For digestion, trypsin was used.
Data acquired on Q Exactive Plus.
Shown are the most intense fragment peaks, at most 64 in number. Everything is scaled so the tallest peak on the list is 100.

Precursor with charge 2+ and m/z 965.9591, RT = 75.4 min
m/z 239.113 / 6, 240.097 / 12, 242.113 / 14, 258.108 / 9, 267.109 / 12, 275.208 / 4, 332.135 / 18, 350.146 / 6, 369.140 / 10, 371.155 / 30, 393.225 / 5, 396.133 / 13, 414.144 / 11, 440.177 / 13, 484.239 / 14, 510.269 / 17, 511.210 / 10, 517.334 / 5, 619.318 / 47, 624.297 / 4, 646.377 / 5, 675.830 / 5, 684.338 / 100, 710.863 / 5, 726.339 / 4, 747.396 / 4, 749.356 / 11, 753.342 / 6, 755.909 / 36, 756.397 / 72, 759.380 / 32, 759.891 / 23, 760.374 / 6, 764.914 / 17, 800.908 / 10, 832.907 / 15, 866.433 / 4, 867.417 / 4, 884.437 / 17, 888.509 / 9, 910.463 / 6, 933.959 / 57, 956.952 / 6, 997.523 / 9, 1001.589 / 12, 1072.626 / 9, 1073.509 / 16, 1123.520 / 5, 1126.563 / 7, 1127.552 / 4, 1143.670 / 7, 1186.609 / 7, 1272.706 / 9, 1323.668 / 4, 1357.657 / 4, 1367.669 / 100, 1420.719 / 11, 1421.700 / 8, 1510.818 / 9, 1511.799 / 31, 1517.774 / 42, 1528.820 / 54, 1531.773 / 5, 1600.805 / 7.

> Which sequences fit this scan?
1) HEM[Oxidation]PPHIYAITDTAYR (0.99)

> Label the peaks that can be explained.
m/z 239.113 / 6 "a2", 240.097 / 12 "n/a", 242.113 / 14 "n/a", 258.108 / 9 "n/a", 267.109 / 12 "b2", 275.208 / 4 "n/a", 332.135 / 18 "n/a", 350.146 / 6 "b3-CH4SO", 369.140 / 10 "n/a", 371.155 / 30 "n/a", 393.225 / 5 "n/a", 396.133 / 13 "b3-H2O", 414.144 / 11 "b3", 440.177 / 13 "n/a", 484.239 / 14 "n/a", 510.269 / 17 "y4", 511.210 / 10 "n/a", 517.334 / 5 "n/a", 619.318 / 47 "n/a", 624.297 / 4 "n/a", 646.377 / 5 "n/a", 675.830 / 5 "n/a", 684.338 / 100 "n/a", 710.863 / 5 "y12++", 726.339 / 4 "y6", 747.396 / 4 "n/a", 749.356 / 11 "n/a", 753.342 / 6 "n/a", 755.909 / 36 "n/a", 756.397 / 72 "n/a", 759.380 / 32 "n/a", 759.891 / 23 "n/a", 760.374 / 6 "n/a", 764.914 / 17 "n/a", 800.908 / 10 "y14-CH4SO++", 832.907 / 15 "y14++", 866.433 / 4 "n/a", 867.417 / 4 "n/a", 884.437 / 17 "n/a", 888.509 / 9 "n/a", 910.463 / 6 "y8", 933.959 / 57 "precursor-CH4SO++", 956.952 / 6 "precursor-H2O++", 997.523 / 9 "n/a", 1001.589 / 12 "n/a", 1072.626 / 9 "n/a", 1073.509 / 16 "n/a", 1123.520 / 5 "n/a", 1126.563 / 7 "n/a", 1127.552 / 4 "n/a", 1143.670 / 7 "n/a", 1186.609 / 7 "y10", 1272.706 / 9 "n/a", 1323.668 / 4 "y11", 1357.657 / 4 "b12-CH4SO", 1367.669 / 100 "n/a", 1420.719 / 11 "y12", 1421.700 / 8 "n/a", 1510.818 / 9 "n/a", 1511.799 / 31 "n/a", 1517.774 / 42 "y13", 1528.820 / 54 "n/a", 1531.773 / 5 "n/a", 1600.805 / 7 "y14-CH4SO".

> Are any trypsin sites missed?
Zero missed sites.

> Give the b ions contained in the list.
b2 and b3.

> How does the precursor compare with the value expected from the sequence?
Calculated m/z 965.9594 implies an error of -0.4 ppm.